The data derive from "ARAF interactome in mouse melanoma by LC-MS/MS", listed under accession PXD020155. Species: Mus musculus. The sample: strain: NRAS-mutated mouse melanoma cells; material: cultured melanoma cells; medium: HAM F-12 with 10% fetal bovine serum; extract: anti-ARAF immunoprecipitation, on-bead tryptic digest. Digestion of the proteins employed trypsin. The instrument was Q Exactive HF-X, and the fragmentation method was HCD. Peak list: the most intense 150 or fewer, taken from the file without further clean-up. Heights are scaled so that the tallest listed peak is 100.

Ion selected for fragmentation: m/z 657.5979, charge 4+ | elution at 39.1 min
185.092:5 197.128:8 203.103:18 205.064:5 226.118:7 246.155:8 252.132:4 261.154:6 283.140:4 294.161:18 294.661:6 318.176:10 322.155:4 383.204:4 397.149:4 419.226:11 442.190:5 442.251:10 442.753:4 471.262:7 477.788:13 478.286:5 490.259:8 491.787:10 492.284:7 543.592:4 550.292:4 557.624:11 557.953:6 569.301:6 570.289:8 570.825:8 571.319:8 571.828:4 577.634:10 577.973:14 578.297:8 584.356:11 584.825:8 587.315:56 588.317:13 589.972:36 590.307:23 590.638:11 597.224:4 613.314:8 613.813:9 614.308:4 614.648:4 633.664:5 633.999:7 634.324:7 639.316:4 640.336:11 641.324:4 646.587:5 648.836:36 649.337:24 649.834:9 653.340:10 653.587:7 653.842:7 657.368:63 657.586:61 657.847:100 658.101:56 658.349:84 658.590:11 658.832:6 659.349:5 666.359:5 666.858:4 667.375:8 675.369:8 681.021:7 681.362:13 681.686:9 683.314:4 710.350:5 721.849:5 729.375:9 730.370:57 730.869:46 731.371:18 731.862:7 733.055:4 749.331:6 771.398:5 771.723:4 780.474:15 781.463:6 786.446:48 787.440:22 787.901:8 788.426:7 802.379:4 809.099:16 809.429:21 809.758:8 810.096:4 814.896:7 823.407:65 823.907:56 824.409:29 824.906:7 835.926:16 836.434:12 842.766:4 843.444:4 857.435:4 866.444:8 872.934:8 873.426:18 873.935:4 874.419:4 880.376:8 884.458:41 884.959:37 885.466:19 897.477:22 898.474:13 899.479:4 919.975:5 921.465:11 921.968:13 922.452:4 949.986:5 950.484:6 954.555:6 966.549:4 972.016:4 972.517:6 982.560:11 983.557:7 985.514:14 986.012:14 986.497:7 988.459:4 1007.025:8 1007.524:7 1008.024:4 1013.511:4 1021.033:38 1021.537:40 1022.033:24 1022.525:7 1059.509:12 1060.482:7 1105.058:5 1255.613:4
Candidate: TTIDRAKPVWYAGRDPAAAPATGNK (secure, 99%)
Modified residues: none; Calculated monoisotopic mass: 2626.3616 Da; Precursor mass error: +0.3 ppm; Share of listed intensity explained: 51%; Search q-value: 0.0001; Protein match: 2-oxoglutarate dehydrogenase complex component E1 (Ogdh, Q60597); Protein positions: 975-999; Species: Mus musculus; Order not shown by the fragments: A6-K7, G13-D15, P16-A17, N24-K25
Identified fragments: 185.092 is b2-H2O, 197.128 is int. PV, 203.103 is b2, 261.154 is y2, 294.161 is b5²⁺, 294.661 is b5²⁺ 13C, 318.176 is y3, 383.204 is int. PVW, 419.226 is y4, 442.251 is b8²⁺, 442.753 is b8²⁺ 13C, 471.262 is int. DRAK, 490.259 is y5, 491.787 is b9²⁺, 569.301 is b5-H2O, 570.289 is b5-NH3, 577.634 is b15³⁺, 577.973 is b15³⁺ 13C, 584.825 is b10²⁺, 587.315 is b5, 588.317 is b5 13C, 613.314 is y13²⁺, 613.813 is y13²⁺ 13C, 633.664 is b17³⁺, 633.999 is b17³⁺ 13C, 640.336 is b6-H2O, 641.324 is b6-NH3, 648.836 is y14²⁺, 649.337 is y14²⁺ 13C, 649.834 is y14²⁺ 13C2, 653.340 is p-NH3⁴⁺, 653.587 is p-NH3⁴⁺ 13C, 653.842 is p-NH3⁴⁺ 13C2, 666.359 is b11²⁺, 666.858 is b11²⁺ 13C, 681.021 is b19³⁺, 721.849 is y15-NH3²⁺, 729.375 is y8, 730.370 is y15²⁺, 730.869 is y15²⁺ 13C, 731.371 is y15²⁺ 13C2, 733.055 is y21³⁺, 771.398 is y22³⁺, 786.446 is b7, 809.099 is y23³⁺, 809.429 is y23³⁺ 13C, 809.758 is y23³⁺ 13C2, 810.096 is y23³⁺ 13C3, 814.896 is y16-NH3²⁺, 823.407 is y16²⁺, 823.907 is y16²⁺ 13C, 824.409 is y16²⁺ 13C2, 824.906 is y16²⁺ 13C3, 842.766 is y24³⁺, 857.435 is b15-NH3²⁺, 872.934 is y17²⁺, 897.477 is y10, 898.474 is y10 13C, 899.479 is y10 13C2, 921.465 is y18²⁺, 921.968 is y18²⁺ 13C, 949.986 is b17²⁺, 950.484 is b17²⁺ 13C, 982.560 is b9, 983.557 is b9 13C, 985.514 is b18²⁺, 986.012 is b18²⁺ 13C, 1021.033 is b19²⁺, 1021.537 is b19²⁺ 13C, 1022.033 is b19²⁺ 13C2, 1105.058 is b21²⁺